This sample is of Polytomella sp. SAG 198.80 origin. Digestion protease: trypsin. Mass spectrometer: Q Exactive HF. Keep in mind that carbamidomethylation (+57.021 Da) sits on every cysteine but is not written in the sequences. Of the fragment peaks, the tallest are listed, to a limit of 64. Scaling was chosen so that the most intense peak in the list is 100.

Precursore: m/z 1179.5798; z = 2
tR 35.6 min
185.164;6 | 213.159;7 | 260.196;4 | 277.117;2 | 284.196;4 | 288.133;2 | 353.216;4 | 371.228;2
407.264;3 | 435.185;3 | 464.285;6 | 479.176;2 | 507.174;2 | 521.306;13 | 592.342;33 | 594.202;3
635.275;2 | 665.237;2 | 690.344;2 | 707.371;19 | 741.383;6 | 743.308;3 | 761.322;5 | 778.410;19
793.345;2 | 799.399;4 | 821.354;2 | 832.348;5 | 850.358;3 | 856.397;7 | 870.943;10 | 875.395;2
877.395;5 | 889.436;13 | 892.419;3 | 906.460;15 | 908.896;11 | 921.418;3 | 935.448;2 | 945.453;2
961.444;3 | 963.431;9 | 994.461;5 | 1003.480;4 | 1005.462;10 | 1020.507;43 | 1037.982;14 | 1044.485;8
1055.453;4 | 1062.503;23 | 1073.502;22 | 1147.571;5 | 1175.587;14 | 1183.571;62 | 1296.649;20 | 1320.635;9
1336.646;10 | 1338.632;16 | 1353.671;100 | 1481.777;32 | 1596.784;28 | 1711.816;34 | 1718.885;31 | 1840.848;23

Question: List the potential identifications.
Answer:
* VIASFEDDKGLYNQADAGGFIK | secure, 99%

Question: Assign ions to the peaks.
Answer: y13+ = 1353.671, y11+ = 1183.571, y10+ = 1020.507, y16+ = 1711.816, y6+ = 592.342, y14+ = 1481.777, y15+ = 1596.784, b10+ = 1062.503, y17+ = 1840.848, y20++ = 1073.502, y12+ = 1296.649, y8+ = 778.410, y7+ = 707.371, y9+ = 906.460, b11+ = 1175.587, y19++ = 1037.982, y5+ = 521.306, y9-NH3+ = 889.436, y13-NH3+ = 1336.646, b12-H2O+ = 1320.635, b10-H2O+ = 1044.485, b2+ = 213.159, y4+ = 464.285, y14++ = 741.383, a2+ = 185.164, y18++ = 994.461, b8+ = 877.395, b3+ = 284.196, y10-NH3+ = 1003.480, b4-H2O+ = 353.216, y2+ = 260.196, int(ASFE) = 435.185, y3+ = 407.264, b4+ = 371.228, b16-NH3++ = 875.395, int(FEDD) = 507.174, y7-NH3+ = 690.344, int(FE) = 277.117, int(SFED) = 479.176

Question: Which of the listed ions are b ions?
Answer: b2, b3, b4, b8, b10 and b11.